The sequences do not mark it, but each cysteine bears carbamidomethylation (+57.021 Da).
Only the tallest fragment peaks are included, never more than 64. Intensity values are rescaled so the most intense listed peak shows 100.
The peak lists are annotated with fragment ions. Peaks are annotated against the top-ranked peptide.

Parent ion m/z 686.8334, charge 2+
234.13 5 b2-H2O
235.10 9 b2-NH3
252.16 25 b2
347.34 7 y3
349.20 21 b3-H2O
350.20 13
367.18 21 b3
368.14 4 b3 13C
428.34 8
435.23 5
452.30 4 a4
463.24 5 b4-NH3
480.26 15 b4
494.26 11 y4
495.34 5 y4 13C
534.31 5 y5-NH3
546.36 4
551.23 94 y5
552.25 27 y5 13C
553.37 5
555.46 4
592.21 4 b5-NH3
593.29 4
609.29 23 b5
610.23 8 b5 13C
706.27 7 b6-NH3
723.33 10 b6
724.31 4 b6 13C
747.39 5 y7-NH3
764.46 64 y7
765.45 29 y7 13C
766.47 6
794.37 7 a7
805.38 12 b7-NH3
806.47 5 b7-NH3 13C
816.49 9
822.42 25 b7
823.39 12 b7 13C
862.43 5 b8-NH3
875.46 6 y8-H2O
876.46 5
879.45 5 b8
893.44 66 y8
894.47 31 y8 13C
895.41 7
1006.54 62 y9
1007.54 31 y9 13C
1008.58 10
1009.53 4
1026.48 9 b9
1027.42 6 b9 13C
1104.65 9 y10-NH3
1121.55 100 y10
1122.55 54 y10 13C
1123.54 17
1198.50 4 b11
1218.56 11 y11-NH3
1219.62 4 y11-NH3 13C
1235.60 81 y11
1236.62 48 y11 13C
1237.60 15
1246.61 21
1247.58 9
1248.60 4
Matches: {"HNDLENVGFTAR": 0.99}
PTMs: none; Chemical formula: C58H89N19O20; Precursor mass error: -0.6 ppm; Explained intensity: 87%; Organism: Bdellovibrio bacteriovorus; Measured neutral mass: 1371.652 Da

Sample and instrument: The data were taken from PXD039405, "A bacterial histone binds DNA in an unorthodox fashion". Proteolysis was carried out with trypsin. The fragmentation method was CID. Expect fragment mass errors of up to 0.5 m/z.